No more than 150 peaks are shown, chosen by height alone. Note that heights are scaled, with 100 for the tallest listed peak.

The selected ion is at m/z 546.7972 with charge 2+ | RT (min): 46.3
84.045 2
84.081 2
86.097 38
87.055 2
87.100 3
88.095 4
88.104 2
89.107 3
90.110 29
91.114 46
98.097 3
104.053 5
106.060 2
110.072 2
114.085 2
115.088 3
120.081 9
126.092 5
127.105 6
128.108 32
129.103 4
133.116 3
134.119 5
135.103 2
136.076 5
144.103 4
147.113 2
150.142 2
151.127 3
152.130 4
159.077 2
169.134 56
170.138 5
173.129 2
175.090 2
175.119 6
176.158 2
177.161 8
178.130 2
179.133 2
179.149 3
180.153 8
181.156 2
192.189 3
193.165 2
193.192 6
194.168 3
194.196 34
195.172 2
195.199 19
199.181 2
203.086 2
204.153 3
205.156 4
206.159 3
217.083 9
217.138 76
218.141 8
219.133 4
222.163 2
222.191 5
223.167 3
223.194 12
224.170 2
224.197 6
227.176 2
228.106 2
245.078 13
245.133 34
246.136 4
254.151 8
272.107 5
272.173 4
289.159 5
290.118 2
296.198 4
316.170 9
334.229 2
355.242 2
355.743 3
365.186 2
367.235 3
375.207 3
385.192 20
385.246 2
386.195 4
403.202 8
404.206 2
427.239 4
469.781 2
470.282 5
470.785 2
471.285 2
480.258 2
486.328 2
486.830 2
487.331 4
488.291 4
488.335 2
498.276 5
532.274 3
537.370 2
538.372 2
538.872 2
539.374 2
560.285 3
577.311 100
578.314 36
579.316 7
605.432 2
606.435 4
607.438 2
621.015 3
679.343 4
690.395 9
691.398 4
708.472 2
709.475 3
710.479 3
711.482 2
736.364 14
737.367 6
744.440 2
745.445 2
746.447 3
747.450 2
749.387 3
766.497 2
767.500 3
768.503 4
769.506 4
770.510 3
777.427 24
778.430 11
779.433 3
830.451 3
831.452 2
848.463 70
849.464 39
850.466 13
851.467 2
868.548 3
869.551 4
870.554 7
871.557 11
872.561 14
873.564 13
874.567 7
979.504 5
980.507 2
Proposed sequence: LMASIPFASR, probability 0.99
Mods: none; Stretches of unproven order: F7-S9
Peaks accounted for:
- y1, 175.12
- y4, 480.26
- y5, 577.31
- y5^2+, 289.16
- y6, 690.40
- y7, 777.43
- y8, 848.46
- y9, 979.50
- b2, 245.13
- b3, 316.17
- b4, 403.20
- y5-17, 560.29
- y8-18, 830.45
- b4-18, 385.19
- b5-18, 498.28
- a2, 217.14
- a4, 375.21
- internal-AS, 159.08
- internal-MA-28, 175.09
- internal-MA, 203.09
- internal-MAS-18, 272.11
- internal-MAS, 290.12
- imm(L/I), 86.10
- imm(M), 104.05
- imm(F), 120.08
- imm(L/I) M+1, 87.10
- a2 M+1, 218.14
- b2 M+1, 246.14
- b4-18 M+1, 386.20
- b4 M+1, 404.21
- y5 M+1, 578.31
- y5 M+2, 579.32
- y6 M+1, 691.40
- y7 M+1, 778.43
- y7 M+2, 779.43
- y8-18 M+1, 831.45
- y8 M+1, 849.46
- y8 M+2, 850.47
- y8 M+3, 851.47
- y9 M+1, 980.51

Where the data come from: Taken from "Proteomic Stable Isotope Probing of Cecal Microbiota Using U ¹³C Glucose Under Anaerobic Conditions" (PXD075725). Recorded for this sample: organism: mouse cecal microbiota; treatment: 100% U-13C glucose labelling; medium: deoxygenated M9 medium with 0.3 g/L sodium thioglycolate; setting: anaerobic incubation. Digestion: trypsin. MS instrument: Orbitrap Fusion Lumos | fragmentation: HCD.